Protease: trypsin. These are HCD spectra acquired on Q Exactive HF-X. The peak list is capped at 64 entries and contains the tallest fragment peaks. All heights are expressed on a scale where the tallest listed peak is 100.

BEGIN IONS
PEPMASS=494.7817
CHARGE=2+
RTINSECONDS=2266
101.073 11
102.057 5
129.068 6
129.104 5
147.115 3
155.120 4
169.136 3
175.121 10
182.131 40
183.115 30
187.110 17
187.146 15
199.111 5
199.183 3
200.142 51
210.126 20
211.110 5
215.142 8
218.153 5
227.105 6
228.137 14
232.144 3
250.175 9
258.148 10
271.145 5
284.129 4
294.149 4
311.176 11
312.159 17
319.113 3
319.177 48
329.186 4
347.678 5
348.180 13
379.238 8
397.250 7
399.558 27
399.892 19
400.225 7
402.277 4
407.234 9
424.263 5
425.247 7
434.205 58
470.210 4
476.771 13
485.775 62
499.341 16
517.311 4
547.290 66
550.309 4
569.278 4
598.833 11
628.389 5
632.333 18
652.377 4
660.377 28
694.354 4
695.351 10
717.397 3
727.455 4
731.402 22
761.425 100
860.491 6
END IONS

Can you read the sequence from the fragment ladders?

Neutral mass 987.549 Da (precursor m/z 494.7817, 2+).

y series, reading in from the C-terminus, initial value water plus a proton (19.018):
y1 175.121: +156.103 = R
y2 232.144: +57.023 = G
y3 319.177: +87.033 = S
y4 434.205: +115.028 = D
y5 547.290: +113.085 = L/I
y6 660.377: +113.087 = L/I
y7 761.425: +101.048 = T
y8 860.491: +99.066 = V
Difference between MH+ and the last y ion: 128.07 = Q

Take a proton (1.007) as the start and read the b series from the N-terminus:
b2 228.137: +227.130 = a gap that may be A + R, or L/I + N, or Q + V (this step gives no order)
b3 329.186: +101.049 = T

Peptide match QVTLIDSGR; calc. mass 987.535 Da. Telling L from I takes more than these masses.

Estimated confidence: confident
Peak identities:
mz,ion
101.07,a1+
175.12,y1+
187.15,TL-CO internal
200.14,a2+
210.13,b2-H2O+
211.11,b2-NH3+
215.14,TL internal
228.14,b2+
232.14,y2+
311.18,b3-H2O+
312.16,b3-NH3+
319.18,y3+
329.19,b3+
424.26,b4-H2O+
425.25,b4-NH3+
434.21,y4+
485.78,prec-H2O++
547.29,y5+
652.38,b6-H2O+
660.38,y6+
761.43,y7+
860.49,y8+